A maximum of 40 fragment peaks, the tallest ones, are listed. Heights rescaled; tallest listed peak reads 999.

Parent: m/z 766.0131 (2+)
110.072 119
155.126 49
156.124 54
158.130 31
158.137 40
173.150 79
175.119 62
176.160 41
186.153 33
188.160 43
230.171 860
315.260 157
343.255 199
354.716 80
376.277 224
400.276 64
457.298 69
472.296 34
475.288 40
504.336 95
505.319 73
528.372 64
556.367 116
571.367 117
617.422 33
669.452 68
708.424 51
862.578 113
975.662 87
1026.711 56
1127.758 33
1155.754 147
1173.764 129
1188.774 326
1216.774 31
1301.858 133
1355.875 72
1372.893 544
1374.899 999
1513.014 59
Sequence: [+229.1629]-LGGVIK[+229.1629]EK[+229.1629] 0.99
PTMs: a TMT 6/10/11-plex tag on the N-terminus, a TMT 6/10/11-plex tag on K6 and a TMT 6/10/11-plex tag on K8
Elemental formula: C62[13C]12H130N13[15N]3O17
Bond coverage: 7 of 7
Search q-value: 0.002
Protein's organism: Homo sapiens
Observed mass: 1530.012 Da
Peaks accounted for: cleaved tag (230.17) | a1 (315.26) | b1 (343.26) | y1 (376.28) | b2 (400.28) | b3 (457.30) | y2 (505.32) | a4 (528.37) | b4 (556.37) | b5 (669.45) | y3 (862.58) | y4 (975.66) | b6 (1026.71) | a7 (1127.76) | b7 (1155.75) | y7 (1188.77)

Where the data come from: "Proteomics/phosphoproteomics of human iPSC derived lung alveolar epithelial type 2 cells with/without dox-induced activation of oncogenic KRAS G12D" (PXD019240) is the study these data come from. The biological material was derived from Homo sapiens. Sample conditions: strain: iPSC line with NKX2-1 GFP and SFTPC tdTomato reporters; material: iPSC-derived alveolar epithelial type 2 cells; genotype: doxycycline-inducible KRAS G12D in AAVS1; extract: whole proteome; tmt mix: doxycycline vs vehicle. Digest: trypsin. The mass spectrometer used for acquisition was Q Exactive HF-X. Where isotope peaks gave a fragment's charge, it was converted to its singly charged m/z.